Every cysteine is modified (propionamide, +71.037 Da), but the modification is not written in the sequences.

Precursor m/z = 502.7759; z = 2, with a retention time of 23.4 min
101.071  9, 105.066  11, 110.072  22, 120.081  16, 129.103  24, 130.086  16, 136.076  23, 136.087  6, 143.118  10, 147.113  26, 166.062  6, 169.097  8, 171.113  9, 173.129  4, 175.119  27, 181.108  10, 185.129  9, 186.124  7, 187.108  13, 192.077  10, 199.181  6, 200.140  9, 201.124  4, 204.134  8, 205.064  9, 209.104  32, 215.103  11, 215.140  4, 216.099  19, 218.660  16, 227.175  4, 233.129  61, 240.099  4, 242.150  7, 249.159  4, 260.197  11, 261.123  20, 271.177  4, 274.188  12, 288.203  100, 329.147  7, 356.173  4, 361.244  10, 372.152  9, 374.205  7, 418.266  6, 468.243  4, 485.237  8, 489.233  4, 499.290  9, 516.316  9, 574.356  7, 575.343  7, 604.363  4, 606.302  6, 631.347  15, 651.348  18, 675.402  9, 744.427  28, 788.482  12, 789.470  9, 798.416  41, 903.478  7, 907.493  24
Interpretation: PYLDQQIK (0.99)
Modifications: none
Mass error: +3.4 ppm
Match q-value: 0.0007
Measured neutral mass: 1003.537 Da
Order not shown by the fragments: none
Marked peaks: 101.071 is imm. Q; 129.103 is y1-H2O; 130.086 is y1-NH3; 136.076 is imm. Y; 147.113 is y1; 233.129 is a2; 260.197 is y2; 261.123 is b2; 372.152 is internal DQQ; 374.205 is b3; 485.237 is internal LDQQ; 489.233 is b4; 499.290 is y4-NH3; 516.316 is y4; 631.347 is y5; 744.427 is y6; 907.493 is y7

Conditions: Digestion protease: trypsin. Spectra from Q Exactive.